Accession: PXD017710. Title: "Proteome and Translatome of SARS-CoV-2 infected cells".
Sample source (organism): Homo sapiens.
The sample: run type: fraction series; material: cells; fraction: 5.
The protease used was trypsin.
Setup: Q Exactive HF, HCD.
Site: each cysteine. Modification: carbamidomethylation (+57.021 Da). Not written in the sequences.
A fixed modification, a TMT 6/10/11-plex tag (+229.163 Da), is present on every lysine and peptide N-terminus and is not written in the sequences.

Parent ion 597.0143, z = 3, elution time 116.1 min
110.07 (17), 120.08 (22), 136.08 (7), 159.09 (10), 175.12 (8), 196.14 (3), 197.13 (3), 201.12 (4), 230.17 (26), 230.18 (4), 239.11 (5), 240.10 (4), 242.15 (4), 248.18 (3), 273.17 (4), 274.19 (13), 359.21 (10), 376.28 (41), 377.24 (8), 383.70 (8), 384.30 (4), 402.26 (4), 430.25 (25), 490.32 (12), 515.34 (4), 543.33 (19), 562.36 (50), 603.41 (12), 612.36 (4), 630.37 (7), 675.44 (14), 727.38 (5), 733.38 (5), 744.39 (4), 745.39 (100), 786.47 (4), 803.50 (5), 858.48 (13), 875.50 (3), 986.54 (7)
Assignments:
y1 +K	376.28
y2 +W	562.36
y3 +L	675.44
y4 +Q	803.50
y4^2	402.26
b1 +E	359.21
b2 +A	430.25
b3 +I	543.33
b4 +S	630.37
b5 +D	745.39
b6 +L	858.48
b7 +Q	986.54
y2-17^2	273.17
y4-17	786.47
b4-18	612.36
b5-18	727.38
a3	515.34
internal IS	201.12
internal LQ	242.15
W immonium	159.09
whole tag	230.17
Best candidate: EAISDLQQLWK
Assignment confidence: 0.99
Mods: only the fixed ones
Monoisotopic mass: 1788.0187 Da
Intensity explained: 71%
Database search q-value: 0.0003
Organism: Homo sapiens
Order not fixed by the main ion series: none